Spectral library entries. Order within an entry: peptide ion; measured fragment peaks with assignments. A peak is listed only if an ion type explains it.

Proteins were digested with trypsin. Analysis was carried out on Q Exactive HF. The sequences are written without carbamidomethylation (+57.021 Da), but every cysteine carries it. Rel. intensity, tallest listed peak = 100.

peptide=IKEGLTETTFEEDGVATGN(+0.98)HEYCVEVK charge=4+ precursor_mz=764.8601
102.055	20	Imm-E
120.081	100	Imm-F
129.103	99	y1-H2O
130.087	20	y1-NH3
136.076	25	Imm-Y
143.118	9	internal GL-CO
147.113	43	y1
171.113	10	internal GL
187.144	11	internal LT-CO
197.129	12	internal LT-H2O
201.124	14	internal VE-CO
215.139	21	internal LT
221.129	13	internal TF-CO
229.118	9	internal VE
246.182	27	y2
249.124	16	internal TF
277.119	15	internal FE
357.215	7	y3-H2O
375.225	8	y3
618.267	7	y10²⁺
634.328	7	y5
668.798	16	y11²⁺
695.306	8	y18³⁺
704.314	29	y12²⁺
771.428	9	b7
782.362	18	y14²⁺
797.393	8	y6
839.875	15	y15²⁺
895.393	9	y16-H2O²⁺
904.397	11	y16²⁺
926.428	10	y7
955.512	10	b9-H2O
968.915	10	y17²⁺
973.525	10	b9
1063.485	8	y8
1103.551	8	b10-NH3
1235.540	9	y10
1336.590	10	y11
1407.620	9	y12
Confidence in the match: 95%